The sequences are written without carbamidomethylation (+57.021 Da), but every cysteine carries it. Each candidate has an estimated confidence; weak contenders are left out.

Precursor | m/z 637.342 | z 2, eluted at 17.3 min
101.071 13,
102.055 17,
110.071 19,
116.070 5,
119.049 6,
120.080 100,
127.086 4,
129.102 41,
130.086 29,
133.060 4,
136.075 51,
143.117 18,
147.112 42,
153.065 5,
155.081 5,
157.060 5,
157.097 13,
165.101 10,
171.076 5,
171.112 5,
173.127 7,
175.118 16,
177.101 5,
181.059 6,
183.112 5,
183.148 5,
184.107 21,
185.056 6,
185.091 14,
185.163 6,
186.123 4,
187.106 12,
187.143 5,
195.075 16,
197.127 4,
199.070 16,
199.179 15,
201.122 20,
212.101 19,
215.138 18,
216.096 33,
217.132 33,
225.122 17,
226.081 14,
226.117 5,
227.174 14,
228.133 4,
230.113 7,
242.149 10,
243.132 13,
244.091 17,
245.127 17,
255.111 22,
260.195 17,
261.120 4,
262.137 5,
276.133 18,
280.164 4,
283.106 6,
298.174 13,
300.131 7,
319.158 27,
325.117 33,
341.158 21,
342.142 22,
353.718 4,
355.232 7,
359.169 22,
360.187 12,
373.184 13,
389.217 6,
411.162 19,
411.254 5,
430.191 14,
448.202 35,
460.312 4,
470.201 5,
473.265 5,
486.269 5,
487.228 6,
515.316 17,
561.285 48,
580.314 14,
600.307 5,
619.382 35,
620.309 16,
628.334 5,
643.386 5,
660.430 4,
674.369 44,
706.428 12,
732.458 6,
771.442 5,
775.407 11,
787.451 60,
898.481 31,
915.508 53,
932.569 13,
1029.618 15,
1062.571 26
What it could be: {"NPFQLIIEGDK": "99%"}
Mods: none | Calculated mass: 1272.6714 Da | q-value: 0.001 | Taxon: Dictyostelium discoideum | Observed mass: 1272.669 Da | Order taken from the database: none
Fragment annotation: 147.112 -> y1, 262.137 -> y2, 319.158 -> y3, 448.202 -> y4, 561.285 -> y5, 674.369 -> y6, 787.451 -> y7, 915.508 -> y8, 1062.571 -> y9, 580.314 -> y10^2+, 212.101 -> b2, 359.169 -> b3, 487.228 -> b4, 600.307 -> b5, 129.102 -> y1-H2O, 130.086 -> y1-NH3, 430.191 -> y4-H2O, 898.481 -> y8-NH3, 195.075 -> b2-NH3, 341.158 -> b3-H2O, 342.142 -> b3-NH3, 470.201 -> b4-NH3, 184.107 -> a2, 628.334 -> prec-H2O^2+, 199.179 -> internal-LI-CO, 215.138 -> internal-IE-CO, 217.132 -> internal-PF-CO, 225.122 -> internal-IE-H2O, 227.174 -> internal-LI, 242.149 -> internal-QL, 243.132 -> internal-IE, 245.127 -> internal-PF, 276.133 -> internal-FQ, 355.232 -> internal-QLI, 373.184 -> internal-PFQ, 389.217 -> internal-FQL, 486.269 -> internal-PFQL, 101.071 -> imm Q, 102.055 -> imm E, 120.080 -> imm F

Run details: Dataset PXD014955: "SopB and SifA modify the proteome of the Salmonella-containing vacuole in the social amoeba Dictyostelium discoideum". The study's record names Dictyostelium discoideum and Salmonella enterica subsp. enterica serovar Typhimurium str. 14028S. Conditions of this sample: fraction: gel slice 6. Proteolytic enzyme: trypsin. Mass spectrometer Q Exactive, fragmentation HCD.